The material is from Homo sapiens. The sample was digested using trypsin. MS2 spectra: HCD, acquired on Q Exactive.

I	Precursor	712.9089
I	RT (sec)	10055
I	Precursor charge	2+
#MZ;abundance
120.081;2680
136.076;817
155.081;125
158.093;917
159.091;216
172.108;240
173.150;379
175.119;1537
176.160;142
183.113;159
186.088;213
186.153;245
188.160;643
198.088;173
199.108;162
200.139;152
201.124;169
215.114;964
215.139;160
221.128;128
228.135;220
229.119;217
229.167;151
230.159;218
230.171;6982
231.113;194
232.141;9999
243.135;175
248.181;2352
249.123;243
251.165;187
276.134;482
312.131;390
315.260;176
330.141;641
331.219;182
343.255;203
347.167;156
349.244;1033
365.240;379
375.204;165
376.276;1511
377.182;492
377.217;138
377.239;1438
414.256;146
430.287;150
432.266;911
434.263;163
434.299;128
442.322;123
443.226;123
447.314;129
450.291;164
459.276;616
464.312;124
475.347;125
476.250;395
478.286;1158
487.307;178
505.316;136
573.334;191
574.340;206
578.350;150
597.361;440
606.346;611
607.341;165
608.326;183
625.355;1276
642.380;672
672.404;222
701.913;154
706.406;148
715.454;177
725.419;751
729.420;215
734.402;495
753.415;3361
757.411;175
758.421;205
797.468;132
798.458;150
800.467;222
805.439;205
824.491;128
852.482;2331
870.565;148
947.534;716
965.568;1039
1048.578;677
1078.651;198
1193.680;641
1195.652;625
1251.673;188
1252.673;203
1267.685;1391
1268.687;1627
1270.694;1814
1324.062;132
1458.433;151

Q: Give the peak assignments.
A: y1 at 175.119; y2 at 232.141; y3 at 347.167; y5 at 573.334; y6 at 672.404; y7 at 800.467; y8 at 947.534; y9 at 1048.578; b1 at 377.239; b2 at 478.286; b3 at 625.355; b4 at 753.415; b5 at 852.482; b6 at 965.568; b7 at 1078.651; b8 at 1193.680; y1-NH3 at 158.093; y2-NH3 at 215.114; y3-NH3 at 330.141; y4-NH3 at 443.226; b3-H2O at 607.341; a1 at 349.244; a2 at 450.291; a3 at 597.361; a4 at 725.419; a5 at 824.491; QV-CO internal at 200.139; ID-CO internal at 201.124; TF-CO internal at 221.128; QV internal at 228.135; ID internal at 229.119; TF-H2O internal at 231.113; TF internal at 249.123; FQ internal at 276.134; FQV internal at 375.204; TFQ internal at 377.182; TFQV internal at 476.250; immonium F at 120.081; intact tag at 230.171

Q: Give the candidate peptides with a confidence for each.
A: (tmt)-FTFQVIIDGR
Assignment confidence: 0.99
Alternatives: none close